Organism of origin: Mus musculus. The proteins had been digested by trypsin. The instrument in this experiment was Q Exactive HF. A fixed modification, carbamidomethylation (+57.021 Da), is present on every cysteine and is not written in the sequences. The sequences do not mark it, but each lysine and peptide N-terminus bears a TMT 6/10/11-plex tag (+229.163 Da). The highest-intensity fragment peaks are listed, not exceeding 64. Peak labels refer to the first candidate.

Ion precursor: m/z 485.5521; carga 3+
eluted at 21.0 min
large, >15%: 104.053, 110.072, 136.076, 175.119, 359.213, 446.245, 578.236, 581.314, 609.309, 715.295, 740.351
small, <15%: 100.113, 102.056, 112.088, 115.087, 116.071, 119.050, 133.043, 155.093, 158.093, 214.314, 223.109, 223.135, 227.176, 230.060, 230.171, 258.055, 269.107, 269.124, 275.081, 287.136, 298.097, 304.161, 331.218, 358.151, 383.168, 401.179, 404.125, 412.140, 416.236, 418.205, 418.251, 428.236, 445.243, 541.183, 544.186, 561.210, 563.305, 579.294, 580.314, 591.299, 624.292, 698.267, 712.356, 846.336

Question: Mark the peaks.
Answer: y1 = 175.119 | y2 = 304.161 | y3 = 418.205 | y4 = 578.236 | y5 = 715.295 | y5²⁺ = 358.151 | y6 = 846.336 | b1 = 359.213 | b2 = 446.245 | b3 = 609.309 | b4 = 740.351 | y1-NH3 = 158.093 | y2-NH3 = 287.136 | y3-NH3 = 401.179 | y4-NH3 = 561.210 | y5-NH3 = 698.267 | b2-H2O = 428.236 | b3-H2O = 591.299 | a1 = 331.218 | a2 = 418.251 | a3 = 581.314 | a4 = 712.356 | internal MH = 269.107 | internal CN = 275.081 | internal HC = 298.097 | internal CNE = 404.125 | internal HCN = 412.140 | internal HCNE = 541.183 | E immonium = 102.056 | M immonium = 104.053 | H immonium = 110.072 | R-NH3 immonium = 112.088 | C(cam) immonium = 133.043 | Y immonium = 136.076 | intact tag = 230.171

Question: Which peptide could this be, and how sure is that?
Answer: {"ESYMHCNER": 0.99}

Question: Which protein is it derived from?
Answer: Nebulin-related-anchoring protein (Nrap, Q80XB4), residues 1467 to 1475.

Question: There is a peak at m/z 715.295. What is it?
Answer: That's y5 at m/z 715.295, in other words the last 5 residues (HCNER), charge 1+.

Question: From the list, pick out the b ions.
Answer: b1, b2, b3 and b4.